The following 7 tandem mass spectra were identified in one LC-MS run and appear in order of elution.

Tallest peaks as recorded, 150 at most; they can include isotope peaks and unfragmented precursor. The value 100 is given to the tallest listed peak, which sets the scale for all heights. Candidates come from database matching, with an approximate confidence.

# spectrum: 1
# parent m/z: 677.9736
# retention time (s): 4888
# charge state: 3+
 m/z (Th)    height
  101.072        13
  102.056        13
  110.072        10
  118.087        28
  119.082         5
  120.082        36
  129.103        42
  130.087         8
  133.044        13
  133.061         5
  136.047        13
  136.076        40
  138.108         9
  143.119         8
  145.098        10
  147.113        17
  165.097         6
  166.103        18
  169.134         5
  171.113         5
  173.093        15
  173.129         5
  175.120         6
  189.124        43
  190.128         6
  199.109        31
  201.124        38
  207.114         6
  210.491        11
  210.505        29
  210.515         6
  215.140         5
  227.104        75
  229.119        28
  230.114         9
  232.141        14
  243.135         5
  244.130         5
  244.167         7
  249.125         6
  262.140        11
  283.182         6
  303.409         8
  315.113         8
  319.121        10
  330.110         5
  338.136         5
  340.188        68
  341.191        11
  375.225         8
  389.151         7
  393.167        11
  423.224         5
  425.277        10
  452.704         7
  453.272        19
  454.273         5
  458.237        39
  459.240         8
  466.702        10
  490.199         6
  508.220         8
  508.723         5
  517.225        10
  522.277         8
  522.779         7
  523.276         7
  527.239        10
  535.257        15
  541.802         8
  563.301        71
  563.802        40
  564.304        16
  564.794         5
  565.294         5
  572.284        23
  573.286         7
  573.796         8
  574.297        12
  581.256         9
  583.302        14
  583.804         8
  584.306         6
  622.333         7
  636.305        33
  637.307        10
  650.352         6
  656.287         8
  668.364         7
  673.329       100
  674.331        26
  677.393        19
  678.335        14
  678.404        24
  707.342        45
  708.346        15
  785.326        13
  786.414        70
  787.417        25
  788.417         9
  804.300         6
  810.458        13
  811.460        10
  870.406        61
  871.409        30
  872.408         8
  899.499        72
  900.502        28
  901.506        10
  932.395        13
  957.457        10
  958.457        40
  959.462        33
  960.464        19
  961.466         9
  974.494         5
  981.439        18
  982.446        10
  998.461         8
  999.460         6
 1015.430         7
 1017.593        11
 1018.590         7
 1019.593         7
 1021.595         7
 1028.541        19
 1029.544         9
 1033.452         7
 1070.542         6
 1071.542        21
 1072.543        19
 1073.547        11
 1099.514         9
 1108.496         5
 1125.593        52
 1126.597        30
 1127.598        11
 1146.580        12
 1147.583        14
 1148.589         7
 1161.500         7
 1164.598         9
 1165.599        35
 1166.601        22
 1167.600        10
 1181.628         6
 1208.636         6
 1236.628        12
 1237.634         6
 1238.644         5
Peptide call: KTC(cam)HEEFTQYATC(cam)LDK with an M+1 precursor, probability 99%
Peak labels: 101.072: Q immonium, 102.056: E immonium, 110.072: H immonium, 120.082: F immonium, 129.103: y1-H2O+, 130.087: y1-NH3+, 133.044: C(cam) immonium, 136.076: Y immonium, 147.113: y1+, 244.130: y2-H2O+, 262.140: y2+, 375.225: y3+, 389.151: int C(cam)LD, 393.167: b6++, 466.702: b7++, 490.199: int TC(cam)LD, 508.220: b8-H2O++, 508.723: b8-H2O++ 13C, 517.225: b8++, 527.239: b4+, 535.257: y4+, 581.256: b9++, 636.305: y5+, 637.307: y5+ 13C, 656.287: b5+, 707.342: y6+, 708.346: y6+ 13C, 785.326: b6+, 870.406: y7+, 871.409: y7+ 13C, 872.408: y7+ 13C2, 932.395: b7+, 981.439: y8-NH3+, 982.446: y8-NH3+ 13C, 998.461: y8+, 999.460: y8+ 13C, 1015.430: b8-H2O+, 1033.452: b8+, 1099.514: y9+, 1161.500: b9+

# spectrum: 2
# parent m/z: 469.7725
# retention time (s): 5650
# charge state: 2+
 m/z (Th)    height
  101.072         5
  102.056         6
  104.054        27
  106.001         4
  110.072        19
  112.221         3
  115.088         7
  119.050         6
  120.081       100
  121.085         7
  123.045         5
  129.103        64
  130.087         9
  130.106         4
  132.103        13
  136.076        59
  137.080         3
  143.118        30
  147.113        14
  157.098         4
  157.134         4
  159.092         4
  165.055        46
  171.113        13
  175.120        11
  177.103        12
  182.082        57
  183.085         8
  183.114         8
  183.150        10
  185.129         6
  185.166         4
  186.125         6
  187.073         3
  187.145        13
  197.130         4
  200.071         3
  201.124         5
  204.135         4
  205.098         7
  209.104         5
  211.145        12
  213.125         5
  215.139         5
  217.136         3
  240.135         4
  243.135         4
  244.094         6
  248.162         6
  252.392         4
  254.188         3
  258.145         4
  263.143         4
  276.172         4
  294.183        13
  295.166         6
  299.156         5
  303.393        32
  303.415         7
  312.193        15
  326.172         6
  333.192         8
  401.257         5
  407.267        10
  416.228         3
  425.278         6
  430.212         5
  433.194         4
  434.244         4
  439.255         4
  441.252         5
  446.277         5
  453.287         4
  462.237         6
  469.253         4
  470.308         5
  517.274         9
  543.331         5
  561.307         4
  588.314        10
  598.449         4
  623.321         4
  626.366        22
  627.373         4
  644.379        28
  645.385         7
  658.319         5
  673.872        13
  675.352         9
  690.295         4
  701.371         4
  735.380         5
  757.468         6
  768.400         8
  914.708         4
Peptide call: FGKPLTIY, probability 95%
Cleavage: one end was not made by the enzyme
Peak labels: 120.081: F immonium, 121.085: F immonium 13C, 136.076: Y immonium, 137.080: Y immonium 13C, 177.103: a2+, 182.082: y1+, 183.085: y1+ 13C, 205.098: b2+, 294.183: int PLT-H2O, 295.166: y2+, 312.193: int PLT, 333.192: b3+, 425.278: int PLTI, 543.331: b5+, 626.366: b6-H2O+, 627.373: b6-H2O+ 13C, 644.379: b6+, 645.385: b6+ 13C, 757.468: b7+

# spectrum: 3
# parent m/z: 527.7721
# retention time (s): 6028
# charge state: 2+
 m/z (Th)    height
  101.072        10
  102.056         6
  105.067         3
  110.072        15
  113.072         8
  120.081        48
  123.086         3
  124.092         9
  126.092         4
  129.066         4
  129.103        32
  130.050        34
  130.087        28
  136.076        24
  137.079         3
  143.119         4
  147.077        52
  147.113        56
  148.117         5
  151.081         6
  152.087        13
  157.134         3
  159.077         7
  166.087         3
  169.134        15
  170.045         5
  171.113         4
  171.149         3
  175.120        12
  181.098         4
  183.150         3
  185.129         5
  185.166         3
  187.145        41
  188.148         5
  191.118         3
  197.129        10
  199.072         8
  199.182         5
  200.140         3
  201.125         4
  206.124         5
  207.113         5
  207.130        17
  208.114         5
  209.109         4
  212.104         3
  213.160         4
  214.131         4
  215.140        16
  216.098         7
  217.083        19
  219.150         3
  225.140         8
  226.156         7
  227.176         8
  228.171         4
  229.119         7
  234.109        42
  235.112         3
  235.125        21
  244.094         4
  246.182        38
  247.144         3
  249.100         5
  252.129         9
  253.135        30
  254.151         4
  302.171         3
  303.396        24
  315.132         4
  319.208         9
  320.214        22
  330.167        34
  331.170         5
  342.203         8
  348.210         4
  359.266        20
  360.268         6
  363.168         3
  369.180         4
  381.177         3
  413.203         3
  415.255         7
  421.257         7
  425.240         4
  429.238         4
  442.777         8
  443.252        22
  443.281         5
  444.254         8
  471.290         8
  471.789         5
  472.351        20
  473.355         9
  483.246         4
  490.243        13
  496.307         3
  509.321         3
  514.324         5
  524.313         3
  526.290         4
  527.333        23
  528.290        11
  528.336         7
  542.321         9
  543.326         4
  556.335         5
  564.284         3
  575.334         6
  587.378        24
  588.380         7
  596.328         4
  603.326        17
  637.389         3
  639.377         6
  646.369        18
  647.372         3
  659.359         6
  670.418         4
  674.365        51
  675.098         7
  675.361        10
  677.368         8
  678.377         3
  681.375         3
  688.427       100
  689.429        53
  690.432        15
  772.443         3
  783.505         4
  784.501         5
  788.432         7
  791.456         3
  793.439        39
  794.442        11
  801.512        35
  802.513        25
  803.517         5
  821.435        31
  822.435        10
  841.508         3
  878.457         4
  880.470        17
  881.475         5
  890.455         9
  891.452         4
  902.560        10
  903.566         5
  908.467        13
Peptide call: GRFELAFSQ, probability 99%
Cleavage: one end was not made by the enzyme
Peak labels: 101.072: Q immonium, 102.056: E immonium, 120.081: F immonium, 129.066: y1-H2O+, 130.050: y1-NH3+, 147.077: y1+, 214.131: b2+, 216.098: y2-H2O+, 217.083: y2-NH3+, 234.109: y2+, 235.112: y2+ 13C, 302.171: b5++, 363.168: y3-H2O+, 381.177: y3+, 490.243: b4+, 575.334: a5+, 603.326: b5+, 646.369: a6+, 647.372: a6+ 13C, 674.365: b6+, 793.439: a7+, 794.442: a7+ 13C, 821.435: b7+, 822.435: b7+ 13C, 880.470: a8+, 881.475: a8+ 13C, 890.455: b8-H2O+, 891.452: b8-H2O+ 13C, 908.467: b8+

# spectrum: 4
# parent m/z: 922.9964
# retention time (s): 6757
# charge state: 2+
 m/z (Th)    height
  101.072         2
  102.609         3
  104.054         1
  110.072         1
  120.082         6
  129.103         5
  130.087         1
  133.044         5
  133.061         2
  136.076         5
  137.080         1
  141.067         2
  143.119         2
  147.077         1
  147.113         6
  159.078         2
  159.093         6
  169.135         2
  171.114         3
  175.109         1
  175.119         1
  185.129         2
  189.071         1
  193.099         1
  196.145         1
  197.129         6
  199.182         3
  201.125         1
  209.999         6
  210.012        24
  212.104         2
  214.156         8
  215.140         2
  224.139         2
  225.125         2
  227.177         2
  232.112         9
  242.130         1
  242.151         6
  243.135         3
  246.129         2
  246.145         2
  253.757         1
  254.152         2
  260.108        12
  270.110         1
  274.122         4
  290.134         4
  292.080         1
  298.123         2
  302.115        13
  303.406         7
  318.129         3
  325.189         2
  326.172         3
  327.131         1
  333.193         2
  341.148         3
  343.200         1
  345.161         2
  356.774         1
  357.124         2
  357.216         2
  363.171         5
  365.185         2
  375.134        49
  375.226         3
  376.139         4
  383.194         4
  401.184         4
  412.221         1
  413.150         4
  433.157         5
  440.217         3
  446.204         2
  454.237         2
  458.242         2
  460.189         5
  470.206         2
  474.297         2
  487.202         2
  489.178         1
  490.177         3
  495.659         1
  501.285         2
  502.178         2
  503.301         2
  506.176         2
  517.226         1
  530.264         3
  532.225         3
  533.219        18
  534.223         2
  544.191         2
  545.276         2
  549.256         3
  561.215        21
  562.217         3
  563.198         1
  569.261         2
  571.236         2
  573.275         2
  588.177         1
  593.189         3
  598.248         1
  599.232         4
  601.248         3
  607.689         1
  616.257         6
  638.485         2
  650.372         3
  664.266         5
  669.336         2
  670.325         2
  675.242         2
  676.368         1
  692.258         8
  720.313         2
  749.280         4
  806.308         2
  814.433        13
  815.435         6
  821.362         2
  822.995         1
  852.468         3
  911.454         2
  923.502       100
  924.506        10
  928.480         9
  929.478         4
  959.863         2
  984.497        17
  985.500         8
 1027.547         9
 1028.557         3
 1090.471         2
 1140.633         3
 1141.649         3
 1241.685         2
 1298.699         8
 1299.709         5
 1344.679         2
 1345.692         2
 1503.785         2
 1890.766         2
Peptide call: QLTGFGTIVNPNEVEVK, probability 99%
Cleavage: one end was not made by the enzyme
Peak labels: 101.072: a1+, 120.082: F immonium, 129.103: y1-H2O+, 130.087: y1-NH3+, 147.113: y1+, 214.156: a2+, 224.139: b2-H2O+, 225.125: b2-NH3+, 242.151: b2+, 325.189: b3-H2O+, 326.172: b3-NH3+, 341.148: int PNE, 343.200: b3+, 357.216: y3-H2O+, 363.171: int TGFG, 375.226: y3+, 383.194: b4-NH3+, 440.217: int PNEV, 474.297: y4+, 530.264: b5-NH3+, 569.261: int PNEVE, 814.433: y7+, 815.435: y7+ 13C, 911.454: y8-NH3+, 928.480: y8+, 929.478: y8+ 13C, 1027.547: y9+, 1028.557: y9+ 13C, 1140.633: y10+, 1241.685: y11+, 1298.699: y12+, 1299.709: y12+ 13C

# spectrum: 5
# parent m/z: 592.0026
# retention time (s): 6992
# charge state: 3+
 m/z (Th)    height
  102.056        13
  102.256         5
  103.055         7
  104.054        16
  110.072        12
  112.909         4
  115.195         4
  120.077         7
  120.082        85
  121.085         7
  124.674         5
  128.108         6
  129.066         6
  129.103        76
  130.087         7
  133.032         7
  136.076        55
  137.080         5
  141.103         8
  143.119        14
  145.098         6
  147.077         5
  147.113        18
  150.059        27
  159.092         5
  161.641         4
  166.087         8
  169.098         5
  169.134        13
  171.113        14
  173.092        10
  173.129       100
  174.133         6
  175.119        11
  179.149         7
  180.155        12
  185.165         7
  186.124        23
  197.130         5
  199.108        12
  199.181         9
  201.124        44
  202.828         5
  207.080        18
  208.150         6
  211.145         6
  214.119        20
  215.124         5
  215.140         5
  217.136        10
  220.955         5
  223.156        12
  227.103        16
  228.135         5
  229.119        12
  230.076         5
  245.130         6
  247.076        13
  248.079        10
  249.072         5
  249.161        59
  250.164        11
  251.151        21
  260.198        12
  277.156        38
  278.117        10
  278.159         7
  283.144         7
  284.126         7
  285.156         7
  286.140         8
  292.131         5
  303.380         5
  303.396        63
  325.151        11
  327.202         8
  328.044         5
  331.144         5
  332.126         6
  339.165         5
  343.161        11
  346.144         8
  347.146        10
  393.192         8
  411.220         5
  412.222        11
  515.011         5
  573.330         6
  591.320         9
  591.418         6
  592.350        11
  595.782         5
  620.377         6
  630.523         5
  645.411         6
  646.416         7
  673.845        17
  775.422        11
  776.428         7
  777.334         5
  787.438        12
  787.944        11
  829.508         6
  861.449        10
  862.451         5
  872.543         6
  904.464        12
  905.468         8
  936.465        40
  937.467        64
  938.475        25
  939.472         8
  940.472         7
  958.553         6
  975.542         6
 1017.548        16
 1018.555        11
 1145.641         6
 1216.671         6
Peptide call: SIVESLKLEGSEELLK, probability 90%
Cleavage: one end was not made by the enzyme
Peak labels: 102.056: E immonium, 129.103: y1-H2O+, 130.087: y1-NH3+, 147.113: y1+, 173.129: a2+, 174.133: a2+ 13C, 201.124: b2+, 260.198: y2+, 573.330: y10++, 775.422: y7+, 776.428: y7+ 13C, 787.438: y14++, 787.944: y14++ 13C, 904.464: y8+, 905.468: y8+ 13C, 1017.548: y9+, 1018.555: y9+ 13C, 1145.641: y10+

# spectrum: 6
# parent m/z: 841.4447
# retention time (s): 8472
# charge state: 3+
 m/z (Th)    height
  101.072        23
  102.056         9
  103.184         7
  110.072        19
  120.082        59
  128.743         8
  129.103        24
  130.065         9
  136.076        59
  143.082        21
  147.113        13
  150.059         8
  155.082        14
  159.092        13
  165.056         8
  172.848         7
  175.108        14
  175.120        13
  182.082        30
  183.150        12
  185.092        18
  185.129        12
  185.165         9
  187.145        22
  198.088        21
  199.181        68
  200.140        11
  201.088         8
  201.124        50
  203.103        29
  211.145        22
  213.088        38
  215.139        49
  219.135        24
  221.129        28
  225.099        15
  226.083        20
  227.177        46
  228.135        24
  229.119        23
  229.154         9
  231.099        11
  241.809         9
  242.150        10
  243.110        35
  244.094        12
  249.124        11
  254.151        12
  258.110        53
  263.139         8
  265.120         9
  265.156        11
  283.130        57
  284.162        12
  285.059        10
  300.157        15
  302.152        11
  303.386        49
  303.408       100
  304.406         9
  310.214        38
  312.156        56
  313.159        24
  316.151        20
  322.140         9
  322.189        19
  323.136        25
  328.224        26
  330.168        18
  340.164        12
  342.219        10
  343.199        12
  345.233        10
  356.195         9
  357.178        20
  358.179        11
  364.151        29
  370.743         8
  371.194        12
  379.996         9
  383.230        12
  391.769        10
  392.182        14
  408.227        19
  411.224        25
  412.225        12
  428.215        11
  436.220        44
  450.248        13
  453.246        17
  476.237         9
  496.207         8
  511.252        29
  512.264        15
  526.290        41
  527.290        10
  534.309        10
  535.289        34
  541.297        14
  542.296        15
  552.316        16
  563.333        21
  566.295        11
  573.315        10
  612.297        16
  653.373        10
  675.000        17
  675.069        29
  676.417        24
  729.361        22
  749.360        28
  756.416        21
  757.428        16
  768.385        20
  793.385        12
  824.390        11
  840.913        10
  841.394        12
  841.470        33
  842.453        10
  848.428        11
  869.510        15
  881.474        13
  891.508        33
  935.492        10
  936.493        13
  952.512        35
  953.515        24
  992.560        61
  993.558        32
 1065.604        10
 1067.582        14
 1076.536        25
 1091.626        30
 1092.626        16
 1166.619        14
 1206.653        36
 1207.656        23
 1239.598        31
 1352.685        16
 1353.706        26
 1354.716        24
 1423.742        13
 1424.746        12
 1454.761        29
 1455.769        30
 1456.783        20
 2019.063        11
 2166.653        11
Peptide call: QNPLVTDLALYDIVHTPGVAADLS, probability 90%
Cleavage: one end was not made by the enzyme
Peak labels: 101.072: a1+, 110.072: H immonium, 136.076: Y immonium, 201.124: y2-H2O+, 219.135: y2+, 225.099: b2-H2O+, 226.083: b2-NH3+, 228.135: int GVA, 242.150: int VAA, 243.110: b2+, 254.151: int PGV, 258.110: int AAD, 300.157: int DLA, 310.214: int PLV, 312.156: int TDL-H2O, 313.159: int TDL-H2O 13C, 316.151: y3-H2O+, 323.136: b3-NH3+, 330.168: int TDL, 340.164: b3+, 357.178: int VAAD, 358.179: int VAAD 13C, 371.194: int AADL, 392.182: int LYD, 436.220: b4-NH3+, 453.246: b4+, 476.237: y5+, 511.252: int PGVAAD, 526.290: int PLVTD, 527.290: int PLVTD 13C, 534.309: b5-H2O+, 535.289: b5-NH3+, 552.316: b5+, 729.361: y14++, 768.385: b7+, 881.474: b8+, 935.492: y18++, 952.512: b9+, 953.515: b9+ 13C, 1065.604: b10+

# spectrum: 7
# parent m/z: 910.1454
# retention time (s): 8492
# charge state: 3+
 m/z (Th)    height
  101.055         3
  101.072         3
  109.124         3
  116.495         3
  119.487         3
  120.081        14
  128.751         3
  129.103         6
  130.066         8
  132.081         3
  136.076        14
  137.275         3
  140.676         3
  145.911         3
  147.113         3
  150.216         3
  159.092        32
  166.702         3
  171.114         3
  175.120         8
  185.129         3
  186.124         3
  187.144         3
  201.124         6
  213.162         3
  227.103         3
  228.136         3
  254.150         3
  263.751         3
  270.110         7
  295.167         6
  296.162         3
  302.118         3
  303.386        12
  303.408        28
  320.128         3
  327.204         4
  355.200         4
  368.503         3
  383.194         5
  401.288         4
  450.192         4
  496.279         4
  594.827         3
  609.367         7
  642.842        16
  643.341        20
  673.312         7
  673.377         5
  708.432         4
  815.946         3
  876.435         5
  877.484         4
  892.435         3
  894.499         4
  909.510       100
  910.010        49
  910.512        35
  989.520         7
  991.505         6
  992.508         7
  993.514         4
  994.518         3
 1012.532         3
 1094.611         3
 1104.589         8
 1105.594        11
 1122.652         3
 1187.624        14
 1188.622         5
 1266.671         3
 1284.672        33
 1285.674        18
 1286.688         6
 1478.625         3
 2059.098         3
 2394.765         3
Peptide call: VTPGDIILVEGYWPPTIGDEISLDK with an M+1 precursor, probability 90%
Peak labels: 129.103: y1-H2O+, 136.076: Y immonium, 147.113: y1+, 159.092: W immonium, 201.124: b2+, 270.110: int PGD, 296.162: int PPT, 327.204: a4+, 355.200: b4+, 383.194: int PGDI, 496.279: int PGDII, 609.367: int PGDIIL, 642.842: y12++, 643.341: y12++ 13C, 876.435: y8+, 989.520: y9+, 1094.611: b11+, 1187.624: y11+, 1188.622: y11+ 13C, 1266.671: y12-H2O+, 1284.672: y12+, 1285.674: y12+ 13C, 1286.688: y12+ 13C2

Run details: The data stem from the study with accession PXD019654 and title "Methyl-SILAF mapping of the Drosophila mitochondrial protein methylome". Sampled organism(s): Drosophila melanogaster. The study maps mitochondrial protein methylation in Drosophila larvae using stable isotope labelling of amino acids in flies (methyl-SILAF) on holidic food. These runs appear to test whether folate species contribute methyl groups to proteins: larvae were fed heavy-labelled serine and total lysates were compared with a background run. Digestion: trypsin. Fragmented using HCD.